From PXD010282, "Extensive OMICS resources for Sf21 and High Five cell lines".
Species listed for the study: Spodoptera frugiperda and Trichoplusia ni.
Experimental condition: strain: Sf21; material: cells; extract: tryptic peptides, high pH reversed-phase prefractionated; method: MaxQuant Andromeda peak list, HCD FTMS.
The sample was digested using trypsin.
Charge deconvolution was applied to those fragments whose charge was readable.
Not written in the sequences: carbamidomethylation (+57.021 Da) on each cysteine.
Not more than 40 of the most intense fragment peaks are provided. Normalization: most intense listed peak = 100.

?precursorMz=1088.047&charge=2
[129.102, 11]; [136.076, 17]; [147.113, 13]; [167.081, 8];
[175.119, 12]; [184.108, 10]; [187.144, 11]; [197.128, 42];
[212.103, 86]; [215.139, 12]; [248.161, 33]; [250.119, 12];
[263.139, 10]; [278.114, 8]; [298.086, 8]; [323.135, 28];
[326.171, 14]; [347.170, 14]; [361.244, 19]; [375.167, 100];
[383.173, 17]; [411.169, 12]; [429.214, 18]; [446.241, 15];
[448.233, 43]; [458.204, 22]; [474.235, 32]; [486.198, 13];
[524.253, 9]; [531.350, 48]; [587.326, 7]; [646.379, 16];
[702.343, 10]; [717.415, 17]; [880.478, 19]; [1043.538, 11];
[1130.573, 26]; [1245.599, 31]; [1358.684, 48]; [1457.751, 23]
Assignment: LTEPNYVLDSYYADGLITK
Confidence in the match: 99%
Modified residues: none
Elemental formula: C100H151N21O33
Calculated monoisotopic mass: 2174.0783 Da
Share of listed intensity explained: 75%
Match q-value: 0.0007
Stretches of unproven order: L1-T2, E3-Y6, G15-L16
What each peak is: y1-H2O (129.102), imm. Y (136.076), y1 (147.113), PN-CO internal (184.108), a2 (187.144), b2-H2O (197.128), PN internal (212.103), b2 (215.139), y2 (248.161), NY-CO internal (250.119), YV internal (263.139), NY internal (278.114), b3-H2O (326.171), y3 (361.244), PNY internal (375.167), PNYV internal (474.235), y5 (531.350), y6 (646.379), PNYVLD internal (702.343), y7 (717.415), y8 (880.478), y9 (1043.538), y10 (1130.573), y11 (1245.599), y12 (1358.684), y13 (1457.751)